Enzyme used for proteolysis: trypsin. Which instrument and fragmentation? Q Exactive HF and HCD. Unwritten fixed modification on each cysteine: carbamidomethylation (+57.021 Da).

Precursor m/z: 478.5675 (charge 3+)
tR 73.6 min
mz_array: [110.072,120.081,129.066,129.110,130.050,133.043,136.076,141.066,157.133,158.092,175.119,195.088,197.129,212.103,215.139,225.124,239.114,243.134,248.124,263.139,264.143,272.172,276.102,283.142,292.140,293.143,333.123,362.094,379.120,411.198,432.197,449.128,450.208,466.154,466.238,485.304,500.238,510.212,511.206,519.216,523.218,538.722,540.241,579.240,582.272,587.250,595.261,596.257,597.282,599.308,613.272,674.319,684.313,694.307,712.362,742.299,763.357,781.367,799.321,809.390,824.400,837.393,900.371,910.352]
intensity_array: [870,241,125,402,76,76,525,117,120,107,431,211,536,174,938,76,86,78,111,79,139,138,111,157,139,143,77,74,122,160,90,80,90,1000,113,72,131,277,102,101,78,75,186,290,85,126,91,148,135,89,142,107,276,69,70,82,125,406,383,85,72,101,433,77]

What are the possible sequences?
PNAQELPSMYQR (confidence 99%)

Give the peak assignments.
{"175.119": "y1", "466.238": "y3", "597.282": "y4", "684.313": "y5", "781.367": "y6", "212.103": "b2", "283.142": "b3", "411.198": "b4", "540.241": "b5", "158.092": "y1-NH3", "763.357": "y6-H2O", "523.218": "b5-NH3", "136.076": "imm(Y)"}

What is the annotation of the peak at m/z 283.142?
Assignment for m/z 283.142: b3, i.e. the first 3 residues (PNA), charge 1+.

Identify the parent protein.
Prohibitin-2 (PHB2, Q99623), residues 112 to 123.